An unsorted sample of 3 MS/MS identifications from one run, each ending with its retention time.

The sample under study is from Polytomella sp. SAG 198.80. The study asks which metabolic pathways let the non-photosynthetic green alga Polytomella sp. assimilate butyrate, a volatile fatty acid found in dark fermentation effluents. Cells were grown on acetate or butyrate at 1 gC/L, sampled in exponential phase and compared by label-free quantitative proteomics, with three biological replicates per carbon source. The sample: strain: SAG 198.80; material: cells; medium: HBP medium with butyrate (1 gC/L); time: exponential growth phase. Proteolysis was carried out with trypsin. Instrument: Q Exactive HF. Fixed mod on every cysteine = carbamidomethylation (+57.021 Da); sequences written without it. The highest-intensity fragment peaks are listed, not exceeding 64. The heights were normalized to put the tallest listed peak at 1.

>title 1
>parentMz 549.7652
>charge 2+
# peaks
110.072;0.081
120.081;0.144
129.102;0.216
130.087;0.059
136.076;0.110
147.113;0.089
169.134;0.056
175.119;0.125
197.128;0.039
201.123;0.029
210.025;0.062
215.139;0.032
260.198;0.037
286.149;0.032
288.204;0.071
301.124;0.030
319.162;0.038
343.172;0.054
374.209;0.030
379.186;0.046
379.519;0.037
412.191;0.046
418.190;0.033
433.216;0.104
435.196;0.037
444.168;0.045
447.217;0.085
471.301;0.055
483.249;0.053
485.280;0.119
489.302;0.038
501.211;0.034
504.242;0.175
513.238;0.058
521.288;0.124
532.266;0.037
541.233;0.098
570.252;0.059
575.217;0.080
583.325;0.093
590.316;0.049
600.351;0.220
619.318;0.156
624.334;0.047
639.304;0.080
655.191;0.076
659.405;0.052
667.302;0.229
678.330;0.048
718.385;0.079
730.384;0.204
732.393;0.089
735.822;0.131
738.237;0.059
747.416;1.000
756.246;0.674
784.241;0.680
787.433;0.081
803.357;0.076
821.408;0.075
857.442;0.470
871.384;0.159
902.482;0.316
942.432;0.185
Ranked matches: {"GVAGFYGQN[Deamidated]GK": "fairly confident"}
Assigned peaks: F immonium 120.081, a2 129.102, y1-NH3 130.087, Y immonium 136.076, y1 147.113, y3 319.162, y4 447.217, y5 504.242, y6 667.302, y8 871.384, y9 942.432
RT (min): 15.1

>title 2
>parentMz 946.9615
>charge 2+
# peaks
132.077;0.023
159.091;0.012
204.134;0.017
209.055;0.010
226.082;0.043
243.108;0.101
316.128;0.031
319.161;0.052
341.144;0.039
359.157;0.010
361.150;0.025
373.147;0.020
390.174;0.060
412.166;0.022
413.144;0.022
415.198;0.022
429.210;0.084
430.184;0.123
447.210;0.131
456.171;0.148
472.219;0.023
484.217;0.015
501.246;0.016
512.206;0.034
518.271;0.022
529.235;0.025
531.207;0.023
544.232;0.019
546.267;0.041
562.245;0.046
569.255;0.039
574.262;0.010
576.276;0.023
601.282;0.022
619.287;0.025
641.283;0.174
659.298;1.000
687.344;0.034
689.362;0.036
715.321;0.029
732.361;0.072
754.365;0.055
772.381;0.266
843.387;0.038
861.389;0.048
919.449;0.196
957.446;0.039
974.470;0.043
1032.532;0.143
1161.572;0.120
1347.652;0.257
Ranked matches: {"NQFGVWELFLPDQN[Deamidated]GK": "confident"}
Assigned peaks: W immonium 159.091, y2 204.134, b2-NH3 226.082, b2 243.108, WE internal 316.128, y3 319.161, PDQ internal 341.144, b3-NH3 373.147, b3 390.174, VWE internal 415.198, y4-H2O 429.210, PDQN[Deamidated] internal 456.171, GVWE internal 472.219, a5 518.271, b5-NH3 529.235, y5-H2O 544.232, b5 546.267, y5 562.245, WELF internal 576.276, y6-H2O 641.283, y6 659.298, b6-NH3 715.321, y7-H2O 754.365, y7 772.381, b7 861.389, y8 919.449, b8-NH3 957.446, b8 974.470, y9 1032.532, y10 1161.572, y11 1347.652
RT (min): 62.4

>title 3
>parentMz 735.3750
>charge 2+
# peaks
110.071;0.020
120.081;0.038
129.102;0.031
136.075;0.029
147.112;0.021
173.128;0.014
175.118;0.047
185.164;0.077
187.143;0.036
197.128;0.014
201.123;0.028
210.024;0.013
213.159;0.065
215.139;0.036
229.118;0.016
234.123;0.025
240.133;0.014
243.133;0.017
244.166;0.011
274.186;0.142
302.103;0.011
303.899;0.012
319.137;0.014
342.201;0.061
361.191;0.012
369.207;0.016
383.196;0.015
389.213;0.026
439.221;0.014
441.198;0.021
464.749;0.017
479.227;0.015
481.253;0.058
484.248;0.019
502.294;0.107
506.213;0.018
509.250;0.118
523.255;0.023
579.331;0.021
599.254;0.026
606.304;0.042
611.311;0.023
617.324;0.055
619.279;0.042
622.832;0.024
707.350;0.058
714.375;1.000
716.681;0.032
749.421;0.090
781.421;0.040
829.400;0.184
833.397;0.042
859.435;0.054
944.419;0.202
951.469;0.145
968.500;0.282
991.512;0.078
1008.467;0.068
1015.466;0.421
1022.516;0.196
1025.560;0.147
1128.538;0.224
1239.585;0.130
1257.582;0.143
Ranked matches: {"LVELADDPDIDVR": "confident"}
Assigned peaks: y1 175.118, a2 185.164, VE-CO internal 201.123, b2 213.159, EL-CO internal 215.139, VE internal 229.118, EL internal 243.133, y2 274.186, b3 342.201, y3 389.213, DPDI internal 441.198, y4 502.294, y5 617.324, y6 714.375, y7 829.400, y8 944.419, y9 1015.466, y10 1128.538, y11-H2O 1239.585, y11 1257.582
RT (min): 30.4